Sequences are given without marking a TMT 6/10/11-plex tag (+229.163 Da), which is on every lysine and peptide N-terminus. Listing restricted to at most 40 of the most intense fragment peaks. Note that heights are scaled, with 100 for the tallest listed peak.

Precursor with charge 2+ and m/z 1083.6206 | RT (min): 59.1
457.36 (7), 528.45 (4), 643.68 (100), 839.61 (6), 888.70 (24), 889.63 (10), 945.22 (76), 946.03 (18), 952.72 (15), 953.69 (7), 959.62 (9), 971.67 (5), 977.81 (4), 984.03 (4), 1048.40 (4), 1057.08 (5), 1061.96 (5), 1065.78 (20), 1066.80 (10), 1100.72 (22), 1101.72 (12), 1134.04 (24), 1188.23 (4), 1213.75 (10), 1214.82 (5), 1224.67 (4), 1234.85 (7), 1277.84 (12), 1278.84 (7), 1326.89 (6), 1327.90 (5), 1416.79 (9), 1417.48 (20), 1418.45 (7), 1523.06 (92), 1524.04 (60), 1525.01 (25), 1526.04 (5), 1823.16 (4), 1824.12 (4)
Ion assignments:
b2 457.36
b3 528.45
b4 643.68
b6 839.61
y8 888.70
y8 isotope 889.63
b7 952.72
b7 isotope 953.69
b8 1065.78
b8 isotope 1066.80
y10 1100.72
y10 isotope 1101.72
y11 1213.75
y11 isotope 1214.82
b10 1277.84
b10 isotope 1278.84
y12 1326.89
y12 isotope 1327.90
y14 1523.06
y14 isotope 1524.04
y17 1823.16
y17 isotope 1824.12
Rank 1: INADPVLLPN(deam)ITLGSEIR selected as M+1
Assignment confidence: possible, 40%
Other candidates: another sequence or form (possible, 60%)
Precursor neutral mass: 2165.227 Da (M+1 peak)

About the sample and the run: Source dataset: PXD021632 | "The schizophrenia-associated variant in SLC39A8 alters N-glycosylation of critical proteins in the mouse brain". The biological material was derived from Mus musculus. Conditions of this sample: material: cerebral cortex; time: adult; extract: N-glycopeptides (HILIC and multi-lectin enrichment, PNGase F deglycosylated); fraction: 9. The peptides result from digestion with trypsin. MS2 spectra: CID, acquired on Orbitrap Fusion Lumos. Low-resolution MS/MS; allow 0.5 m/z on fragment masses.